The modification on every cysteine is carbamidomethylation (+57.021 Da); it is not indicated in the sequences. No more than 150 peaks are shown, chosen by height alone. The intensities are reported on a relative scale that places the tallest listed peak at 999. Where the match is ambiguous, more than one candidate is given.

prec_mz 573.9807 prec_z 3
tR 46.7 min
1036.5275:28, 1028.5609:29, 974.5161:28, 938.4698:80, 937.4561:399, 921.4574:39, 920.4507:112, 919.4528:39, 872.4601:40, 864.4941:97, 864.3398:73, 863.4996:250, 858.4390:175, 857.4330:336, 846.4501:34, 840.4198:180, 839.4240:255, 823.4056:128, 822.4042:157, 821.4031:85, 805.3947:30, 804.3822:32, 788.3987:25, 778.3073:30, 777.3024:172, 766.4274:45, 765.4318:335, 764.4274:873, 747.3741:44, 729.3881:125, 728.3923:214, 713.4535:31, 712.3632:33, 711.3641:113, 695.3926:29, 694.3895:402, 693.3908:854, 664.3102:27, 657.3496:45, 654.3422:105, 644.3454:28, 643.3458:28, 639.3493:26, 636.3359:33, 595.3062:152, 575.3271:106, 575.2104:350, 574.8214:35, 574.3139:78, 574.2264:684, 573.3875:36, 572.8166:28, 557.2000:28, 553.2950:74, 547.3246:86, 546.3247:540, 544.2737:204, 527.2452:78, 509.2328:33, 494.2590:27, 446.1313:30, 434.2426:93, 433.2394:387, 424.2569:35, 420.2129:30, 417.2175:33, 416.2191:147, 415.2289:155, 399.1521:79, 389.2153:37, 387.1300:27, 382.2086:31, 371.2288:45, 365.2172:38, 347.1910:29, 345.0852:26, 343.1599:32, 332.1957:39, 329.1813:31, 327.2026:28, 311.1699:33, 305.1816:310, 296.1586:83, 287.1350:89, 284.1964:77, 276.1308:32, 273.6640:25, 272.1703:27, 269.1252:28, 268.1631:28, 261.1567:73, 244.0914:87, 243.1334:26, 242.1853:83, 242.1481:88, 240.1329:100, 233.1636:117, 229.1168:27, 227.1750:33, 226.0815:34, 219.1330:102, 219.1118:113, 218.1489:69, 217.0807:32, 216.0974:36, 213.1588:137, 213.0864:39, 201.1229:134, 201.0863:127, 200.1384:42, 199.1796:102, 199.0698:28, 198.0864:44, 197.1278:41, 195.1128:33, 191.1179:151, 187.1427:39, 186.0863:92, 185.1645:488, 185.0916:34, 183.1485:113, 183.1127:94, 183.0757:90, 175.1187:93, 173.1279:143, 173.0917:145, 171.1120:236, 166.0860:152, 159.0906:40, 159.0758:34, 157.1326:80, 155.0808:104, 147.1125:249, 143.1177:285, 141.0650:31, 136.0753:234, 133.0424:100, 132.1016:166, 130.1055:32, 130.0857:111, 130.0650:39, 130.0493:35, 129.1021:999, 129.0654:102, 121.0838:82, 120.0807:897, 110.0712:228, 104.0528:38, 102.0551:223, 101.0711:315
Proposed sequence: EALKETGQVAFLQSAK (confidence 0.99)
Mods: none; Chemical formula: C76H126N20O25; Precursor error: -0.0 ppm; Explained intensity: 58%; Bond coverage: 9 of 15; Protein match: Tripartite motif-containing protein 42 (TRIM42, Q8IWZ5); Protein's organism: Homo sapiens; Order not shown by the fragments: E1-A2, L3-Q8
What each peak is: 101.0711: Imm-Q, 102.0551: a1, 120.0807: Imm-F, 121.0838: Imm-F 13C, 129.1021: y1-H2O, 130.0857: y1-NH3, 141.0650: int. TG-H2O, 143.1177: int. VA-CO, 147.1125: y1, 159.0758: int. TG, 171.1120: int. VA, 173.0917: a2, 183.0757: b2-H2O, 186.0863: int. GQ, 191.1179: int. AF-CO, 198.0864: int. QS-H2O, 200.1384: y2-H2O, 201.0863: b2, 201.1229: y2-NH3, 216.0974: int. QS, 218.1489: y2, 219.1118: int. AF, 233.1636: int. FL-CO, 242.1481: int. LQ, 242.1853: int. LK, 261.1567: int. FL, 269.1252: int. TGQ-H2O, 273.6640: y5 2+, 287.1350: int. TGQ, 296.1586: b3-H2O, 305.1816: y3, 311.1699: int. LQS-H2O, 329.1813: int. LQS, 332.1957: int. AFL, 371.2288: int. LKE, 389.2153: int. FLQ, 415.2289: y4-H2O, 420.2129: b8-H2O 2+, 424.2569: b4-H2O, 433.2394: y4, 434.2426: y4 13C, 546.3247: y5, 547.3246: y5 13C, 553.2950: b5-H2O, 654.3422: b6-H2O, 693.3908: y6, 694.3895: y6 13C, 695.3926: y6 13C2, 711.3641: b7-H2O, 712.3632: b7-H2O 13C, 764.4274: y7, 765.4318: y7 13C, 839.4240: b8-H2O, 840.4198: b8-H2O 13C, 857.4330: b8, 858.4390: b8 13C, 863.4996: y8

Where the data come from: The sample derives from Homo sapiens. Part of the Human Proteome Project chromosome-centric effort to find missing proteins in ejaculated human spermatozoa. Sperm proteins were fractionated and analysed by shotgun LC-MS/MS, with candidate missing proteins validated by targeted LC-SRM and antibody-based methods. Recorded for this sample: material: ejaculated spermatozoa. The protease used was trypsin. The peptide ions were fragmented by HCD.